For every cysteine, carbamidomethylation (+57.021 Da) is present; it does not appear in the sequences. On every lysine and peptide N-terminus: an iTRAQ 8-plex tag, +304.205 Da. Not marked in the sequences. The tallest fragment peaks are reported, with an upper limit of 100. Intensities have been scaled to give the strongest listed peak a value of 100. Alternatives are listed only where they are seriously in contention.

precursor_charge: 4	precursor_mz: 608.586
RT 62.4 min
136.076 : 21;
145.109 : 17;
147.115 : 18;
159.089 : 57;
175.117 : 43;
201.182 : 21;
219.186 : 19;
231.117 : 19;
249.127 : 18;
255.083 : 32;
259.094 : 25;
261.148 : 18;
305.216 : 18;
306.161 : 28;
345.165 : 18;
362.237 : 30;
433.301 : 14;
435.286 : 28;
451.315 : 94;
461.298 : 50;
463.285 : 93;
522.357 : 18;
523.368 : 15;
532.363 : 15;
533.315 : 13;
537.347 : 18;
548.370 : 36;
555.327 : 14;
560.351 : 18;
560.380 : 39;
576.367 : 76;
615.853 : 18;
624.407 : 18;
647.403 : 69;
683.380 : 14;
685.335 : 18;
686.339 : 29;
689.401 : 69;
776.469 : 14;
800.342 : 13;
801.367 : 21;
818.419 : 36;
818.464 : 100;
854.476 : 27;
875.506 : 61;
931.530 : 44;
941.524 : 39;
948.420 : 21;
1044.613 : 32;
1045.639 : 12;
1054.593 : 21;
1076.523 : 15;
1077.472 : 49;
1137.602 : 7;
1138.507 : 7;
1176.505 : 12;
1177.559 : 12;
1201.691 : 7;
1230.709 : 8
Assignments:
m/z 451.315: y1 +K
m/z 522.357: y2 +A
m/z 854.476: y6
m/z 941.524: y7 +S
m/z 1054.593: y8 +I
m/z 1201.691: y9 +F
m/z 362.237: b1 +G
m/z 461.298: b2 +V
m/z 560.380: b3 +V
m/z 689.401: b4 +E
m/z 818.464: b5 +E
m/z 931.530: b6 +L
m/z 1044.613: b7 +L
m/z 1230.709: b8 +W
m/z 433.301: a2
m/z 159.089: imm(W)
Top candidate: GVVEELLWFISGSTSAK (99%)
Chemical formula: C98[13C]14H179N25[15N]2O32
Calculated monoisotopic mass: 2430.3620 Da
Matched intensity: 37%
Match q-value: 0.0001
Protein match: Bifunctional dihydrofolate reductase-thymidylate synthase (Ahy_B03g068074, A0A445A8S9)
Order not fixed by the main ion series: G12-S15

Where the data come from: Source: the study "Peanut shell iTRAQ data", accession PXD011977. organism=Arachis hypogaea. Experimental condition: run type: fraction series; material: shell; extract: high-pH reversed-phase peptide fraction; itraq channels: mixed treatment conditions. The peptides result from digestion with trypsin. The mass spectrometer was TripleTOF 5600.